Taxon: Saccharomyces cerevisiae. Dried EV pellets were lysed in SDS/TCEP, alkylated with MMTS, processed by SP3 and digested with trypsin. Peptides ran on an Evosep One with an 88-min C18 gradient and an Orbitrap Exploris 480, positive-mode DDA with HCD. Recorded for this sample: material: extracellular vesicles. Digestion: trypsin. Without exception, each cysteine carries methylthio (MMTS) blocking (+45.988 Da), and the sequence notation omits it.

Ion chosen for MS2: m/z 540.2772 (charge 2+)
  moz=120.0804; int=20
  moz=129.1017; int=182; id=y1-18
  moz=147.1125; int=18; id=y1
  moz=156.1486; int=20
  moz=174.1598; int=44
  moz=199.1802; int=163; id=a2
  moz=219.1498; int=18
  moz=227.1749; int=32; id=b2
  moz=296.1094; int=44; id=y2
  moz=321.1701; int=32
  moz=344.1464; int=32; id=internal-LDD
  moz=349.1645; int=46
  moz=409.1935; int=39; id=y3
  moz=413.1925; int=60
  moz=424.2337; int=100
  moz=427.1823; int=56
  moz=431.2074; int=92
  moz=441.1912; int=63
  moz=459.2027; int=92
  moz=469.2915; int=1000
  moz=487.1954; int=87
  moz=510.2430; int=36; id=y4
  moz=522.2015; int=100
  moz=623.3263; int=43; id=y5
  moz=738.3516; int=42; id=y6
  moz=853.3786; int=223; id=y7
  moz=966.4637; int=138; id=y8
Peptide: ILDDLTLCK [high, 99%]
Modified residues: only the fixed ones
Cleavages seen: 8 of 8
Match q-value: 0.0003
Order not shown by the fragments: none